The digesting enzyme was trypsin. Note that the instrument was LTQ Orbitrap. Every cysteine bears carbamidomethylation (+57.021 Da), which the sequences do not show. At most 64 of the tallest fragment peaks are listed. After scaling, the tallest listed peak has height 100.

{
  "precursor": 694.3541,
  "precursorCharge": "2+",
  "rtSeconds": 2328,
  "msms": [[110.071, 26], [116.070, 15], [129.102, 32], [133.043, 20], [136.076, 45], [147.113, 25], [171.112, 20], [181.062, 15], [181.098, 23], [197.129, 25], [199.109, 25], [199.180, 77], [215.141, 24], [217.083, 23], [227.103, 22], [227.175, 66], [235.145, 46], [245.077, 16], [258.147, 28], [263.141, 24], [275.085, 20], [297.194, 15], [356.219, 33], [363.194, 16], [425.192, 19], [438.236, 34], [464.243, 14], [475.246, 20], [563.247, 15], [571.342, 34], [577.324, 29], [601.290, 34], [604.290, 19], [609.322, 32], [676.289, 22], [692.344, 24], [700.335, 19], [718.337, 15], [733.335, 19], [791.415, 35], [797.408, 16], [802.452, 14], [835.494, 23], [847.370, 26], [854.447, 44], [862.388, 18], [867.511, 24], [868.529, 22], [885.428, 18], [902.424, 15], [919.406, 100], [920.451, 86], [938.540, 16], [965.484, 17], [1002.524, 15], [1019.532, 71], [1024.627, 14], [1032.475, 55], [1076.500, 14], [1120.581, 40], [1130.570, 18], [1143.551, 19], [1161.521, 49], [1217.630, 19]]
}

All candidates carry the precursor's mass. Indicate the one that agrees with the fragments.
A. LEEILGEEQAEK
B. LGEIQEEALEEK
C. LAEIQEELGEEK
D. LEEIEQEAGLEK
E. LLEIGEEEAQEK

E
Ion matches (b and y): 4 for A, 2 for B, 1 for C, 1 for D and 10 for E.

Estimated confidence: 0.99
Identified fragments: y8+ at 919.406, a2+ at 199.180, b2+ at 227.175, y9+ at 1032.475, y10+ at 1161.521, b3+ at 356.219, y1-H2O+ at 129.102, y2-H2O+ at 258.147, y1+ at 147.113, y4+ at 475.246, y6+ at 733.335, y5+ at 604.290, y7+ at 862.388